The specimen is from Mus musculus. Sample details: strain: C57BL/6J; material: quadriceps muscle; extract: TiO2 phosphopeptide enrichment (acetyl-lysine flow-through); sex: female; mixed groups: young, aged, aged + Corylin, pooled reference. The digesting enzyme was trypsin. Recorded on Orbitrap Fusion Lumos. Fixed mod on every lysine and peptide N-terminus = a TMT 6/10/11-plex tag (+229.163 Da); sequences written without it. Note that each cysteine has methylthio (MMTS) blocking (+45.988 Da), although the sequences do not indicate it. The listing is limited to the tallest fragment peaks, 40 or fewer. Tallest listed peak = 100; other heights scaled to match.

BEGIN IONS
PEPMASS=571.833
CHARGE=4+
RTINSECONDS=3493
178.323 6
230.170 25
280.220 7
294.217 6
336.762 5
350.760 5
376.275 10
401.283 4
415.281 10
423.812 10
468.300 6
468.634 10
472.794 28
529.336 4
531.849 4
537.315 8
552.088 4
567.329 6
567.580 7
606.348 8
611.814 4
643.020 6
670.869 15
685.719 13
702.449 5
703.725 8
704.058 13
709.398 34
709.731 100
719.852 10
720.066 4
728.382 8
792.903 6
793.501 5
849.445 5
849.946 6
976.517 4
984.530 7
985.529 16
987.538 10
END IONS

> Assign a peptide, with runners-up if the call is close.
  KLEDECSELKK | firm

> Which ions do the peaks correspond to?
376.275 (y1+); 423.812 (y3++); 531.849 (y5++); 606.348 (y6++); 670.869 (y7++); 728.382 (y8++); 792.903 (y9++); 849.445 (y10++); 294.217 (b1++); 350.760 (b2++); 415.281 (b3++); 472.794 (b4++); 537.315 (b5++); 611.814 (b6++); 719.852 (b8++); 567.329 (precursor-H2O++++); 567.580 (precursor-NH3++++); 230.170 (whole tag); 849.946 (y10++ isotope)

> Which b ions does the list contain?
b1, b2, b3, b4, b5, b6 and b8.

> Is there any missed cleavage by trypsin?
Uncut after K1 and K10; total 2.

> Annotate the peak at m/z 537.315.
The ion b5++ gives the peak at m/z 537.315; it corresponds to the first 5 residues (KLEDE), charge 2+.

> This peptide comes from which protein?
Myosin-2 (Myh2, G3UW82), residues 949 to 959; number of other genes with the same peptide: 6.